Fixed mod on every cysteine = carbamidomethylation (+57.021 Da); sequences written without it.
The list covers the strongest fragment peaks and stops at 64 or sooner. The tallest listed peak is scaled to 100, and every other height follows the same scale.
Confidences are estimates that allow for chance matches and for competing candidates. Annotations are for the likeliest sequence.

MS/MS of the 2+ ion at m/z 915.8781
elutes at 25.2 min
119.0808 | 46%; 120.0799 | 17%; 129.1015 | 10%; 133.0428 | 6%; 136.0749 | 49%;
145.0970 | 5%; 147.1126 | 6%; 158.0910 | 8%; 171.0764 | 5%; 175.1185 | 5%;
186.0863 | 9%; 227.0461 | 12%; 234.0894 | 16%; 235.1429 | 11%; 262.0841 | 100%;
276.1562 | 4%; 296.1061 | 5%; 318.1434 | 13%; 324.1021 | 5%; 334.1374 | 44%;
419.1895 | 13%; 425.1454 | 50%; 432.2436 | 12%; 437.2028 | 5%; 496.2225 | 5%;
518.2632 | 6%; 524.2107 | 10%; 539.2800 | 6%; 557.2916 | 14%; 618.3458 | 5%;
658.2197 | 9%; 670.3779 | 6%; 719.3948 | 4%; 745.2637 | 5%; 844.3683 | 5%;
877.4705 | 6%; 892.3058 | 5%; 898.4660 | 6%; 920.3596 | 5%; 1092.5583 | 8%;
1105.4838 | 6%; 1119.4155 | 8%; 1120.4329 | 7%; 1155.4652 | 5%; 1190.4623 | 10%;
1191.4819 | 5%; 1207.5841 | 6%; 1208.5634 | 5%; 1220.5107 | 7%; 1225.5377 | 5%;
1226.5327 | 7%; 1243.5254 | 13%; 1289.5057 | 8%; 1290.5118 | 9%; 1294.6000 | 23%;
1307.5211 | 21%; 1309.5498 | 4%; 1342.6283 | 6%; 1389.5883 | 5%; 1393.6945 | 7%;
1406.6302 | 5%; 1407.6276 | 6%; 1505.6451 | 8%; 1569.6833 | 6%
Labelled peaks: Imm-C(cam) at 133.0428, Imm-Y at 136.0749, a2 at 234.0894, b2 at 262.0841, b3 at 425.1454, a4 at 496.2225, b4 at 524.2107, y10 at 1105.4838, y11 at 1220.5107, y12-H2O at 1289.5057, y12-NH3 at 1290.5118, y12 at 1307.5211, y13-NH3 at 1389.5883, y13 at 1406.6302, y13 13C at 1407.6276, y14 at 1569.6833
Leading candidate: TCYVSDCTGHSM[+15.9949]LNAV
Conf.: 55%

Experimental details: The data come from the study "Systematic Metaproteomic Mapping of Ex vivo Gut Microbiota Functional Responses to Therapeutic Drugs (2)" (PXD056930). Conditions of this sample: organism: human gut metagenome; material: feces (ex vivo cultured gut microbiota). The enzyme used for digestion was trypsin. Instrument: Orbitrap Exploris 480; fragmentation: HCD.